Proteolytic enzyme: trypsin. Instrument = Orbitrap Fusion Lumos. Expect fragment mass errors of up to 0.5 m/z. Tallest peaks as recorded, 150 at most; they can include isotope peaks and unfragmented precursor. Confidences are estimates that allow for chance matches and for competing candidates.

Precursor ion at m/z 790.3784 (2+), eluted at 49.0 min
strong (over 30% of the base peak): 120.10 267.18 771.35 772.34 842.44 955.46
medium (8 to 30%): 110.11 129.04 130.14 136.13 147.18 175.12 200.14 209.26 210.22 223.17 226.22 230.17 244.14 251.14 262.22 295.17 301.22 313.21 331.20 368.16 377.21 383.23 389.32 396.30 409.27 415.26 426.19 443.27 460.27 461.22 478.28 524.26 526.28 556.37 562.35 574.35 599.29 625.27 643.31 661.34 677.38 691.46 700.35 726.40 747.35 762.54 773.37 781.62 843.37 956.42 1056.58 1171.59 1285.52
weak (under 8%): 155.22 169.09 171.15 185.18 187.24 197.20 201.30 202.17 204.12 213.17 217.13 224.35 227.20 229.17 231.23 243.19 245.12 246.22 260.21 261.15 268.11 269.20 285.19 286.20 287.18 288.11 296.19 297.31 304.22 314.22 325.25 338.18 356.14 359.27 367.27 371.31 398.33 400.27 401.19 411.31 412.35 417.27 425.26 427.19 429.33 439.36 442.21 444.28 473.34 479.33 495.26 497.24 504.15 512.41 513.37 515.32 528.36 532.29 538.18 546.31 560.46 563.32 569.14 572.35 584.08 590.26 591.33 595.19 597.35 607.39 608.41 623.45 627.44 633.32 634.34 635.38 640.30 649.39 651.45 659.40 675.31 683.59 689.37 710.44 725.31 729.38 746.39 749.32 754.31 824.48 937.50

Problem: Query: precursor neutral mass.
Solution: Computed: 1578.742 Da. Method: (m/z − 1.00728) × 2.

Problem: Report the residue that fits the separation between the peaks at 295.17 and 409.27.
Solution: Observed difference: 114.10. Matching residue: asparagine (N). Residue mass: 114.04.

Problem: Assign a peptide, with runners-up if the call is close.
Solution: FFNDTLAATSEHAR (secure)

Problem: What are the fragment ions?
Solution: 110.11 imm(H), 175.12 y1, 229.17 y2-NH3, 246.22 y2, 267.18 a2, 295.17 b2, 383.23 y3, 409.27 b3, 478.28 y9++, 495.26 y4-NH3, 512.41 y4, 524.26 b4, 597.35 a5, 599.29 y5, 625.27 b5, 643.31 y12++, 700.35 y6, 710.44 a6, 754.31 y7-NH3, 771.35 y7, 772.34 y7 isotope, 781.62 precursor-H2O++, 824.48 y8-H2O, 842.44 y8, 843.37 y8 isotope, 937.50 y9-H2O, 955.46 y9, 956.42 y9 isotope, 1056.58 y10, 1171.59 y11, 1285.52 y12

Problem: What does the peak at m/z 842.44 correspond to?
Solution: m/z: 842.44 | Ion: y8 | Description: the last 8 residues (AATSEHAR), charge 1+

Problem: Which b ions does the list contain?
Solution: b2, b3, b4 and b5.

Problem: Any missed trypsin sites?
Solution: Missed sites: 0.

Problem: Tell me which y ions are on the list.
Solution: y1, y2, y3, y4, y5, y6, y7, y8, y9, y10, y11 and y12.